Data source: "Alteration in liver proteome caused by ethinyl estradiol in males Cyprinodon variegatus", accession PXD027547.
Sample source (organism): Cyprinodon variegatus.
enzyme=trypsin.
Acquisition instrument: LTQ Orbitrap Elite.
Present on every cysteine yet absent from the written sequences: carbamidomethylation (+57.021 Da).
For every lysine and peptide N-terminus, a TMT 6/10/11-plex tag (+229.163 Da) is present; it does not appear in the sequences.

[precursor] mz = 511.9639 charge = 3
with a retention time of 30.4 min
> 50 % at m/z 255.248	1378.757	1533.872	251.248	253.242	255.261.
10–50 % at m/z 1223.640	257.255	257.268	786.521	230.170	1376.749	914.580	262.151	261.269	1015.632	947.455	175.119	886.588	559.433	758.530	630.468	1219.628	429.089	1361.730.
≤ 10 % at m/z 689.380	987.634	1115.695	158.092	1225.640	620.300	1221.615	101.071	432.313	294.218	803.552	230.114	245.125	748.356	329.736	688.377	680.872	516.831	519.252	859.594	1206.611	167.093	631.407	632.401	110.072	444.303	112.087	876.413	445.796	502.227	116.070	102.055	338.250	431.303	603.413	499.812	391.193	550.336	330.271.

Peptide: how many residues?
It contains 9 residues.

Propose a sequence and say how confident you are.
{"KAQQTQESR": "99%"}

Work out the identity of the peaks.
* 101.071 = Imm-Q
* 102.055 = Imm-E
* 112.087 = Imm-R-NH3
* 158.092 = y1-NH3+
* 175.119 = y1+
* 230.170 = tag ion
* 245.125 = y2-NH3+
* 262.151 = y2+
* 294.218 = b1++
* 329.736 = b2++
* 391.193 = y3+
* 502.227 = y4-NH3+
* 519.252 = y4+
* 559.433 = a1+
* 620.300 = y5+
* 630.468 = a2+
* 748.356 = y6+
* 758.530 = a3+
* 786.521 = b3+
* 876.413 = y7+
* 886.588 = a4+
* 914.580 = b4+
* 947.455 = y8+
* 987.634 = a5+
* 1015.632 = b5+
* 1533.872 = precursor+

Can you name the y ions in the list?
y1, y2, y3, y4, y5, y6, y7 and y8.